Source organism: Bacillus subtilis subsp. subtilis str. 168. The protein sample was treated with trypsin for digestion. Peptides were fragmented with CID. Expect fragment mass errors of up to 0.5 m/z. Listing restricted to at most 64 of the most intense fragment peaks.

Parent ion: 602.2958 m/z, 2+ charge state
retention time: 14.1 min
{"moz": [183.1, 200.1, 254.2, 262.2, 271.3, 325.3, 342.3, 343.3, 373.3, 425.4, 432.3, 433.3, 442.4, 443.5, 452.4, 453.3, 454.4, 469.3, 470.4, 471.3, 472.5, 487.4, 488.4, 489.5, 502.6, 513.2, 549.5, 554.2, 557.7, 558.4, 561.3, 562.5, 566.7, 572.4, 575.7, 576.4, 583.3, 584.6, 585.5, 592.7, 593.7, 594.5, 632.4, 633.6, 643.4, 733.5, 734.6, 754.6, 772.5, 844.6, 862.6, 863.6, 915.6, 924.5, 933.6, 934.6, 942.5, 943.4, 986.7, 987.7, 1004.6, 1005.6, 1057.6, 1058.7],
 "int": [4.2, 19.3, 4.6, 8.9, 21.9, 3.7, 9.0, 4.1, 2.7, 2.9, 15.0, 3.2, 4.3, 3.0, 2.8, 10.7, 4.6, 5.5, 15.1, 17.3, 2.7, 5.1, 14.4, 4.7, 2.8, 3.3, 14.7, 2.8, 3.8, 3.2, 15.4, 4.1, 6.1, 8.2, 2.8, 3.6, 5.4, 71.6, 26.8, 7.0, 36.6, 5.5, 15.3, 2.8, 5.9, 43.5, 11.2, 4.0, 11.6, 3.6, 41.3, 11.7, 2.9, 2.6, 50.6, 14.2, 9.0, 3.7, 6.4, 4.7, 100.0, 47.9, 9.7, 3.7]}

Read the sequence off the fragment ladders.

For the precursor at m/z 602.2958 in charge state 2+, the neutral mass is 1202.577 Da.

y ladder (C-terminus first), start = water + proton (19.018):
y2 262.2: +243.2 = a gap (could be D + K/Q, or E + N, or G + W, or R + S, in either order)
y4 432.3: +170.1 = a gap (could be A + V, or G + L/I, in either order)
y5 561.3: +129.0 = E
y6 632.4: +71.1 = A
y7 733.5: +101.1 = T
y8 862.6: +129.1 = E
y9 933.6: +71.0 = A
y10 1004.6: +71.0 = A
Remaining mass between the last y ion and MH+: 199.0 = a gap (could be A + K/Q, in either order)

b ladder, read from the N-terminal end, beginning with a proton (1.007):
b2 200.1: +199.1 = a gap (could be A + K/Q, in either order)
b3 271.3: +71.2 = A
b4 342.3: +71.0 = A
b5 471.3: +129.0 = E
b6 572.4: +101.1 = T
b7 643.4: +71.0 = A
b8 772.5: +129.1 = E
b10 942.5: +170.0 = a gap (could be A + V, or G + L/I, in either order)
b11 1057.6: +115.1 = D
Between the last b ion and the whole peptide (MH+ - H2O): 128.0 = K/Q

What the steps support is [199.1]AAETAE[170.0]D(K/Q); they leave the rest open.

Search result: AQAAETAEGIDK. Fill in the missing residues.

AQ weighs 199.096, for the gap of 199.1.
GI weighs 170.106, for the gap of 170.0.
Whole peptide: calculated 1202.578 Da, measured 1202.577.

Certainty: 99%
Assigned peaks: 1004.6 = y10; 933.6 = y9; 1005.6 = y10 iso1; 733.5 = y7; 862.6 = y8; 593.7 = precursor-H2O^2; 271.3 = b3; 200.1 = b2; 471.3 = b5; 561.3 = y5; 632.4 = y6; 432.3 = y4; 934.6 = y9 iso1; 863.6 = y8 iso1; 772.5 = b8; 734.6 = y7 iso1; 453.3 = b5-H2O; 1057.6 = b11; 342.3 = b4; 942.5 = b10; 262.2 = y2; 572.4 = b6; 986.7 = y10-H2O; 643.4 = b7; 987.7 = y10-H2O iso1; 254.2 = b3-NH3; 183.1 = b2-NH3; 562.5 = y5 iso1; 754.6 = b8-H2O; 325.3 = b4-NH3; 1058.7 = b11 iso1; 943.4 = b10 iso1; 433.3 = y4 iso1; 915.6 = y9-H2O; 633.6 = y6 iso1; 472.5 = b5 iso1; 924.5 = b10-H2O